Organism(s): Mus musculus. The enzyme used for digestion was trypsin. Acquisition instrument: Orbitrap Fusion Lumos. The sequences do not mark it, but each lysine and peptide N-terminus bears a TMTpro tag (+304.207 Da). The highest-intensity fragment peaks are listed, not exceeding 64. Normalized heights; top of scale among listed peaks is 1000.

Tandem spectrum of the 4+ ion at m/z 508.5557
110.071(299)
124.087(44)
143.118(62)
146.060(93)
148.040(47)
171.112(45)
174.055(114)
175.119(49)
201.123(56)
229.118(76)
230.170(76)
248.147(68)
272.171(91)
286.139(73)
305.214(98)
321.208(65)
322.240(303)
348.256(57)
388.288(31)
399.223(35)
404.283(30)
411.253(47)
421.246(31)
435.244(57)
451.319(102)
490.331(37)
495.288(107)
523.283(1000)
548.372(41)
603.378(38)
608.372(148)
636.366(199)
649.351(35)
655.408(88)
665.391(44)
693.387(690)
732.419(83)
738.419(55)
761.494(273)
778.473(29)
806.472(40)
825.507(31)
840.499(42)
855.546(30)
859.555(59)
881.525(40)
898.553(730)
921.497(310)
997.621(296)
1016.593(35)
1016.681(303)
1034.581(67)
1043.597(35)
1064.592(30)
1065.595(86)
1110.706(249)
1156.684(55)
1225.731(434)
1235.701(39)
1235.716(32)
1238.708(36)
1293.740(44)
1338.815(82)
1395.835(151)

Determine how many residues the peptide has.
Residues: 12.

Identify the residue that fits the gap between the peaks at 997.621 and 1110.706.
Spacing 113.085 -> leucine or isoleucine (L/I), residue mass 113.084.

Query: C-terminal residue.
The residue is arginine (R).

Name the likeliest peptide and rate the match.
W(diox)IGLDLVHGKPR
Confidence in the match: highly likely, 90%

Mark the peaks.
ion	m/z
y1 +R	175.119
y2 +P	272.171
y4 +GK	761.494
y5 +H	898.553
y6 +V	997.621
y7 +L	1110.706
y8 +D	1225.731
y9 +L	1338.815
y10 +G	1395.835
b1 +W(diox)	523.283
b2 +I	636.366
b3 +G	693.387
b4 +L	806.472
b5 +D	921.497
b6 +L	1034.581
y5-NH3	881.525
a1	495.288
a2	608.372
a3	665.391
a4	778.473
internal IG-CO	143.118
internal IG	171.112
internal LD-CO	201.123
internal LD	229.118
internal GLD	286.139
internal IGLD	399.223
internal GK	490.331
immonium H	110.071
cleaved tag	305.214

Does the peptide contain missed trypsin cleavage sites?
None were missed.

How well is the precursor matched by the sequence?
Error +0.7 ppm vs. calculated m/z 508.5553.

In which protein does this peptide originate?
T-complex protein 1 subunit alpha (Tcp1, P11983), residues 485 to 496.